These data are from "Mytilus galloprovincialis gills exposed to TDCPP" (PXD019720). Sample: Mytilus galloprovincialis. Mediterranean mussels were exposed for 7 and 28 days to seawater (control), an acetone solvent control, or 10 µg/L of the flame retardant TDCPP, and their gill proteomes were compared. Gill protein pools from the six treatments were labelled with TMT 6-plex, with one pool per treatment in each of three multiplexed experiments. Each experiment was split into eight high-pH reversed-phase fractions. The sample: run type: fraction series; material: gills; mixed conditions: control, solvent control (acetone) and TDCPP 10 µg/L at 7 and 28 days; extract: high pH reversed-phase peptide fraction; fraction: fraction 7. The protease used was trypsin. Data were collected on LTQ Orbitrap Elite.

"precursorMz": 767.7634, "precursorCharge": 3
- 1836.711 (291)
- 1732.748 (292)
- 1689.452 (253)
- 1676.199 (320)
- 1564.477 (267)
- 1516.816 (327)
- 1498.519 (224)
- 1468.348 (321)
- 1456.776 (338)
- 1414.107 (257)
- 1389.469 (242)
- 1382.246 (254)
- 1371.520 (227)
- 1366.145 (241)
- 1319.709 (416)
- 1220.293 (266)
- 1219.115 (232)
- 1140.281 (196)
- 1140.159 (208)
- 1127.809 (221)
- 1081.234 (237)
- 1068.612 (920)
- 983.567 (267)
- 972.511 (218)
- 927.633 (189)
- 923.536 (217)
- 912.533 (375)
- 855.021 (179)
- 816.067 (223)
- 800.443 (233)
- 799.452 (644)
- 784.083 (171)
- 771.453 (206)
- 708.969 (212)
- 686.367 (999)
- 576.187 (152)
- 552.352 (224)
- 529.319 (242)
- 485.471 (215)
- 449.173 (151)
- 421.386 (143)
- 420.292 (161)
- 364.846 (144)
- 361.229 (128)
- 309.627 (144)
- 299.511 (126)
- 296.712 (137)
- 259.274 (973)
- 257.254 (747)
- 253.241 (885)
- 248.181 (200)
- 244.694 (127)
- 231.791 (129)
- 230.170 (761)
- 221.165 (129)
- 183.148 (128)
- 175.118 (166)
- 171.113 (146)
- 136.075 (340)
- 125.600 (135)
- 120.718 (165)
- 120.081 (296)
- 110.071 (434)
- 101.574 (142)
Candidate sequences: {"(tmt)-ENGVGILAYSPLQQGLLSGR": "very likely, 90%"}
Mods: a TMT 6/10/11-plex tag on the N-terminus; Formula: C99[13C]4H170N27[15N]O31; Theoretical neutral mass: 2300.2691 Da; Mass error: -0.3 ppm; Bond coverage: 6 of 19; Source protein: NADP-dependent oxidoreductase domain-containing protein (MGAL_10B014845, A0A8B6GIM7); Precursor neutral mass: 2300.268 Da; Residues the ladder does not order: E1-G5, Y9-S10, P11-G19
What each peak is: 136.075 = Y immonium, 175.118 = y1, 230.170 = intact tag, 686.367 = b5, 771.453 = a6, 799.452 = b6, 912.533 = b7, 983.567 = b8, 1068.612 = y10